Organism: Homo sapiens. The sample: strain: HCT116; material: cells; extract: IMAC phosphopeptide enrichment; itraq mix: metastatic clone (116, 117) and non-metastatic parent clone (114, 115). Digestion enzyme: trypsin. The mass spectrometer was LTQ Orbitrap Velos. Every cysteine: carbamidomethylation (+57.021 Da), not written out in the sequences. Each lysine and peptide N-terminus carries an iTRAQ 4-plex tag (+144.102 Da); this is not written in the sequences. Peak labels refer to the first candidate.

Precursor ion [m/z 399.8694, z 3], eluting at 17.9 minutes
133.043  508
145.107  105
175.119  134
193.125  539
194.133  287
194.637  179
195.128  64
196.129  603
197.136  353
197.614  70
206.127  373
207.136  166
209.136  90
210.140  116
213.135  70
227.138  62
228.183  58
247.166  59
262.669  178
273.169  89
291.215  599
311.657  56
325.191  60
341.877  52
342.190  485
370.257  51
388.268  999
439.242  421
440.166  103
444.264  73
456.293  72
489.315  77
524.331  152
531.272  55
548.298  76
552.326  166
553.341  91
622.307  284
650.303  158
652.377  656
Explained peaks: y1 at 291.22; y2 at 388.27; y2++ at 194.64; y3 at 548.30; b1 at 273.17; b2 at 440.17; b4 at 650.30; y2-H2O at 370.26; y3-NH3 at 531.27; b2-H3PO4 at 342.19; b3-H3PO4 at 439.24; b4-H3PO4 at 552.33; a4 at 622.31; immonium C(cam) at 133.04
Call: QS(+79.97)PLCPK, 0.99
PTMs: phosphorylation on S2; Calculated monoisotopic mass: 1196.5868 Da; Precursor mass error: -0.4 ppm; Cleavages seen: 5 of 6; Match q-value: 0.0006; Protein match: Zinc finger protein 2 (ZNF2, Q9BSG1); Residues: 118-124; Protein's organism: Homo sapiens; Precursor neutral mass: 1196.586 Da; Residues whose order the peaks leave open: P3-L4